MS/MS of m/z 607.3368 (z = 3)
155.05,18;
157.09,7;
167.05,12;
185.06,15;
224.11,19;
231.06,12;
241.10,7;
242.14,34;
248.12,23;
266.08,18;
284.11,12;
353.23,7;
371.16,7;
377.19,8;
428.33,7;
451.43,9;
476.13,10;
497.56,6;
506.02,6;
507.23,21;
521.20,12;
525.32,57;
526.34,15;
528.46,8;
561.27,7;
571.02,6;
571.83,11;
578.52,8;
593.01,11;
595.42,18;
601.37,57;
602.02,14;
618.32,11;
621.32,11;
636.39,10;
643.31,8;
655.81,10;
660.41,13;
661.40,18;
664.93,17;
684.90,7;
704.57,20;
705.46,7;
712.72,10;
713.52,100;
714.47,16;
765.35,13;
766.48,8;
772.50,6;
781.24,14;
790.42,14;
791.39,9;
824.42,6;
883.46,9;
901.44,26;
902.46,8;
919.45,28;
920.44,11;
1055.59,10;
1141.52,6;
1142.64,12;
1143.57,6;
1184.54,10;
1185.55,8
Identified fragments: 713.52 [y13²⁺], 525.32 [y5], 601.37 [parent-H2O³⁺], 242.14 [y2], 919.45 [y8], 901.44 [b8], 224.11 [y2-H2O], 661.40 [y6], 155.05 [y1], 664.93 [y12²⁺], 526.34 [y5 isotope], 790.42 [y7], 765.35 [b7], 660.41 [b6-H2O], 231.06 [a2], 1142.64 [y10], 621.32 [y11²⁺], 920.44 [y8 isotope], 476.13 [y13³⁺], 655.81 [y12-H2O²⁺], 1055.59 [y9], 451.43 [b8²⁺ or y8-H2O²⁺], 883.46 [b8-H2O], 791.39 [y7 isotope], 902.46 [b8 isotope], 377.19 [b3-H2O], 766.48 [b7 isotope], 528.46 [y9²⁺], 428.33 [y4], 561.27 [b5-H2O], 241.10 [b2-H2O], 1141.52 [b10-H2O], 1143.57 [y10 isotope], 824.42 [b15-H2O²⁺]
Sequences that fit:
* EEK[+8.0142]PSVSK[+8.0142]EEK[+8.0142]PSVSK[+8.0142], firm, 99%
Theoretical neutral mass: 1818.9881 Da
Error: +0.3 ppm
Matched intensity: 64%
Bond coverage: 12 of 15
From protein: Band 4.1-like protein 2 (EPB41L2, O43491)
Residues: 145-160

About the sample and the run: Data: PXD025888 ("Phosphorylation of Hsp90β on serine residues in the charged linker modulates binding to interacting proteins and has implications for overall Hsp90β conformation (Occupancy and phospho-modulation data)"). The specimen is from Homo sapiens. The measurements were made on Orbitrap Fusion. Fragment tolerance: 0.5 m/z.